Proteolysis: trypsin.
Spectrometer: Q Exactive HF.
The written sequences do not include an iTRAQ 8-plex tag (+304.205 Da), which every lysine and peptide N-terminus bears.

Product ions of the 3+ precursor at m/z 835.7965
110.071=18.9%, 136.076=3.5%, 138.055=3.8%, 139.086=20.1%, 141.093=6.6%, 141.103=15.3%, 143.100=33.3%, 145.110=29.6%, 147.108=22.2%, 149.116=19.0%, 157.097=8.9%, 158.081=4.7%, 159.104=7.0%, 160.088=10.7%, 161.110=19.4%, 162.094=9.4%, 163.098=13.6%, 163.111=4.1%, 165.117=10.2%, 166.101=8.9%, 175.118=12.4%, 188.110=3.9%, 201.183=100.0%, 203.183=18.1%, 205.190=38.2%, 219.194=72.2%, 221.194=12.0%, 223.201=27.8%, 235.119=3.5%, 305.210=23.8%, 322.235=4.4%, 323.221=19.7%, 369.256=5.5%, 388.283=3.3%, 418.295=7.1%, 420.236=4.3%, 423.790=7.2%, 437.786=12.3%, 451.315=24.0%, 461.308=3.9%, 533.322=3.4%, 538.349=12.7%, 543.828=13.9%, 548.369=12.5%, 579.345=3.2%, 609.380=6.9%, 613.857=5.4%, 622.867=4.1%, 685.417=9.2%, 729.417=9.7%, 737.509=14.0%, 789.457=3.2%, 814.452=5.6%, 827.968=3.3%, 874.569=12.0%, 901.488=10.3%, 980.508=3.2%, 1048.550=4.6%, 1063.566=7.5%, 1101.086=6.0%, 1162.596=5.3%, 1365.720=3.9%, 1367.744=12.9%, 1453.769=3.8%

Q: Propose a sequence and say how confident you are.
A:
#1 KHPDASVNFSEFSK (prob. 0.99)

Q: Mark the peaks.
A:
110.071  immonium H
305.210  tag ion
369.256  b1++
437.786  b2++
451.315  y1
538.349  y2
543.828  b4++
579.345  b5++
613.857  b6-H2O++
622.867  b6++
685.417  y3
729.417  b8++
737.509  b1
814.452  y4
874.569  b2
901.488  y5
1048.550  y6
1162.596  y7

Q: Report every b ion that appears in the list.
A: b1, b2, b4, b5, b6 and b8.

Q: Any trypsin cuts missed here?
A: 1 found, after K1.

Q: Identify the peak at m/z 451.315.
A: The ion observed at m/z 451.315 is y1. It represents the last residue (K), charge 1+.

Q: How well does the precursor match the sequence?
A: The computed m/z is 835.8003; the error is therefore -4.6 ppm.